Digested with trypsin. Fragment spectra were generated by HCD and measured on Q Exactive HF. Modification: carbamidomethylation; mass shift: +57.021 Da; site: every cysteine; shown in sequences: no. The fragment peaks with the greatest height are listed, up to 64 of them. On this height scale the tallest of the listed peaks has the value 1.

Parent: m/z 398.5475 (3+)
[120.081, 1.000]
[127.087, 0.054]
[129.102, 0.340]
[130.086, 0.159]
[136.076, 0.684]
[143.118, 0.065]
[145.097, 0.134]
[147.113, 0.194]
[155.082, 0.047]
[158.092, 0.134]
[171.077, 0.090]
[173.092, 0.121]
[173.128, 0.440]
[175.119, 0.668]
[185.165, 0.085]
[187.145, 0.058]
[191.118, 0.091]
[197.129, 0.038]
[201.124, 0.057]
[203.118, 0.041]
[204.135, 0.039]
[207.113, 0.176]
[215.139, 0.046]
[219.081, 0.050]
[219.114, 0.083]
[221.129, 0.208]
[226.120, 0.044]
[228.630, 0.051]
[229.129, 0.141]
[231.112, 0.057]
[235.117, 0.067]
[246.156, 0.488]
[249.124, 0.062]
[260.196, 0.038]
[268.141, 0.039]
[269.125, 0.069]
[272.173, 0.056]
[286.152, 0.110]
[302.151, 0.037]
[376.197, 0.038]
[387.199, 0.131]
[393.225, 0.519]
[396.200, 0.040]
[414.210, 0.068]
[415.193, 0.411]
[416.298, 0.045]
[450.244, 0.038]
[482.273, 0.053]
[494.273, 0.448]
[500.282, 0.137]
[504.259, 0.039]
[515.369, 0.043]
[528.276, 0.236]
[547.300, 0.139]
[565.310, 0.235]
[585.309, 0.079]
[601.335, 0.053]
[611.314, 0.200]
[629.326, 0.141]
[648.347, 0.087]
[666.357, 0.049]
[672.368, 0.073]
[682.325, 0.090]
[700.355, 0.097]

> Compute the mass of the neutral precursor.
The value is 1192.621 Da, the product of (m/z − 1.00728) and 3.

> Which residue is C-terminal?
R, that is, arginine.

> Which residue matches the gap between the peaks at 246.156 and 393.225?
The spacing comes out at 147.069. That corresponds to phenylalanine (F), residue mass 147.068.

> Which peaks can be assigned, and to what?
120.081,Imm-F
145.097,int. TA-CO
155.082,int. TA-H2O
158.092,y1-NH3
173.092,int. TA
175.119,y1
187.145,int. IT-CO
191.118,int. FA-CO
197.129,int. IT-H2O
215.139,int. IT
219.114,int. FA
221.129,int. TF-CO
229.129,y2-NH3
231.112,int. TF-H2O
246.156,y2
249.124,int. TF
268.141,b2-H2O
269.125,b2-NH3
286.152,b2
376.197,y3-NH3
387.199,a3
393.225,y3
415.193,b3
494.273,y4
500.282,a4
528.276,b4
547.300,y5-H2O
565.310,y5
601.335,a5
611.314,b5-H2O
629.326,b5
648.347,y6-H2O
666.357,y6
672.368,a6
700.355,b6

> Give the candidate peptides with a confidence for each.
{"EREITATFAR": "confident"}

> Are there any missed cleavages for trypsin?
1, on the C-terminal side of R2.

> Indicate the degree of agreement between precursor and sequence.
The mass error is +0.5 ppm, as the calculated m/z is 398.5473.